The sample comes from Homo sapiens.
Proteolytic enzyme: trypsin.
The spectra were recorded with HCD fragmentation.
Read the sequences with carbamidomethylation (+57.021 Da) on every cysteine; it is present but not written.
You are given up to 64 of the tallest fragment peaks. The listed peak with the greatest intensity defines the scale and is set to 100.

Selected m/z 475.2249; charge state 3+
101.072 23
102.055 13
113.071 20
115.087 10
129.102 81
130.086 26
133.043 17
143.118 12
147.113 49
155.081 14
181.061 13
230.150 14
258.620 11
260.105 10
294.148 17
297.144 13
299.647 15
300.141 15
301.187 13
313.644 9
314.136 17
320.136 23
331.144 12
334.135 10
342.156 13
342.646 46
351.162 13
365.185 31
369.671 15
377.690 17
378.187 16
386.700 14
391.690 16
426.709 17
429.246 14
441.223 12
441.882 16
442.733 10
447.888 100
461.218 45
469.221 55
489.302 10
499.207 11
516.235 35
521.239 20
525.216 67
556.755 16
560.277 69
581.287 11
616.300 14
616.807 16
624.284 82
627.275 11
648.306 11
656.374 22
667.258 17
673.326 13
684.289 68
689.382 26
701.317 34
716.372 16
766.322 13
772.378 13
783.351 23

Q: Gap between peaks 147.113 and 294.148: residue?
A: A gap of 147.035 fits methionine (M) with oxidation, residue mass 147.035.

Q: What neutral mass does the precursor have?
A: It comes to 1422.653 Da, via (m/z − 1.00728) × 3.

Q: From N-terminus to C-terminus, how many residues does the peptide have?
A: Residues: 12.

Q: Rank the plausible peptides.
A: {"QARCQGVVCAM(ox)K": 0.99}

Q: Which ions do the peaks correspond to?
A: 101.072 = a1+ | 129.102 = y1-H2O+ | 130.086 = y1-NH3+ | 133.043 = immonium C(cam) | 147.113 = y1+ | 230.150 = y2-CH4SO+ | 258.620 = b4++ | 260.105 = int. VC | 294.148 = y2+ | 301.187 = y3-CH4SO+ | 313.644 = b5-H2O++ | 314.136 = b5-NH3++ | 331.144 = int. VCA | 342.156 = b6-H2O++ | 342.646 = b6-NH3++ | 351.162 = b6++ | 365.185 = y3+ | 391.690 = b7-H2O++ | 441.223 = b8-H2O++ | 461.218 = y4-CH4SO+ | 469.221 = prec-H2O+++ | 499.207 = b4-NH3+ | 516.235 = b4+ | 521.239 = b9-H2O++ | 525.216 = y4+ | 556.755 = b10-H2O++ | 624.284 = y5+ | 648.306 = y11++ | 684.289 = b6-NH3+ | 701.317 = b6+ | 716.372 = y7-CH4SO+ | 783.351 = b7-NH3+